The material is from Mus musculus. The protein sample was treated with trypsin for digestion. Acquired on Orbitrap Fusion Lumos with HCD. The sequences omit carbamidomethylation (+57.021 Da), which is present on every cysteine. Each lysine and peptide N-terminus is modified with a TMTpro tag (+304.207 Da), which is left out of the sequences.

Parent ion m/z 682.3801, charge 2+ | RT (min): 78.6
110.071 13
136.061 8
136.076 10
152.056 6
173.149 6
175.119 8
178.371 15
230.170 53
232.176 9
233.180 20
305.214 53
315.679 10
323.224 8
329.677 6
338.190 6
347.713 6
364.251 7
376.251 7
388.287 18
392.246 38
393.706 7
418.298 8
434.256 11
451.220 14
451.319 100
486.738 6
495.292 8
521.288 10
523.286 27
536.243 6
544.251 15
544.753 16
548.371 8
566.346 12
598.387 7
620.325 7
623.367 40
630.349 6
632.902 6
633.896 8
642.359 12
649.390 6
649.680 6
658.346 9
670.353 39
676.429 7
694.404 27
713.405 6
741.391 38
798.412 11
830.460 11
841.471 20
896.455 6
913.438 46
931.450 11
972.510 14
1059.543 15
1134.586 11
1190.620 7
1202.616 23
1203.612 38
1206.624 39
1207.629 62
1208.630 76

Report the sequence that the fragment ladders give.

The precursor, m/z 682.3801 with charge state 2+, has neutral mass 1362.746 Da.

From a start of water plus a proton (19.018), the y ions read from the C-terminal end:
y1 451.319: +432.301 = K(+304.21)
y2 566.346: +115.027 = D
y3 623.367: +57.021 = G
y4 694.404: +71.037 = A
y5 841.471: +147.067 = F
y6 972.510: +131.039 = M
The gap from the last y ion to the whole peptide (MH+) is 391.24, which corresponds to S with the terminal +304.21

b series, N-terminal residue first, counted from a proton (1.007):
b1 392.246: +391.239 = S with the terminal +304.21
b2 523.286: +131.040 = M
b3 670.353: +147.067 = F
b4 741.391: +71.038 = A
b5 798.412: +57.021 = G
b6 913.438: +115.026 = D
From: last b ion; to: whole peptide (MH+ - H2O); difference: 432.30 = K(+304.21)

Match: SMFAGDK, calculated mass 1362.746 Da.

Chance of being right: 99%
Fragment annotation: 451.319: y1 +K; 566.346: y2 +D; 623.367: y3 +G; 694.404: y4 +A; 841.471: y5 +F; 972.510: y6 +M; 392.246: b1 +S; 523.286: b2 +M; 670.353: b3 +F; 741.391: b4 +A; 798.412: b5 +G; 913.438: b6 +D; 364.251: a1; 495.292: a2; 642.359: a3; 305.214: intact tag